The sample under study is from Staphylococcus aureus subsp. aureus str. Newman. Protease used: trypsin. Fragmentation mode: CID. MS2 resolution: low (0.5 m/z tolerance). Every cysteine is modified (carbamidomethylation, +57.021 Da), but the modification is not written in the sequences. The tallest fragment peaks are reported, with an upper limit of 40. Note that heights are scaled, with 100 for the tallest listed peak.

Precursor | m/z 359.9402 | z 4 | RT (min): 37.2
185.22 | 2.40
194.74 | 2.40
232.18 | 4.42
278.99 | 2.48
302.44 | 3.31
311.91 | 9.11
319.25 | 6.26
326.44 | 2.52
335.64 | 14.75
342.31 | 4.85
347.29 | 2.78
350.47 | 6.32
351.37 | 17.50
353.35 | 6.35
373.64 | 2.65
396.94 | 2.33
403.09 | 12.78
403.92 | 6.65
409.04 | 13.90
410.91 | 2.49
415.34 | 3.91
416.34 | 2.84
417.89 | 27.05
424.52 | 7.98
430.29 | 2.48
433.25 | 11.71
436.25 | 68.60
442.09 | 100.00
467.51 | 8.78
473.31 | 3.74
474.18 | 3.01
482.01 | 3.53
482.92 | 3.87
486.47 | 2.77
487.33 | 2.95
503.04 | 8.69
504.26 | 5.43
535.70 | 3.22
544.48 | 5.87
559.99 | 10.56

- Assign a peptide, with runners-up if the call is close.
  IVHEAFHVANSGR (99%)

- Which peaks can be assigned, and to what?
  185.22  a2
232.18  y2
311.91  b8 3+
319.25  y3
335.64  b9 3+
409.04  y11 3+ or b7-H2O 2+
417.89  b7 2+
433.25  y4
442.09  y12 3+
467.51  b8 2+
503.04  b9 2+
559.99  b10 2+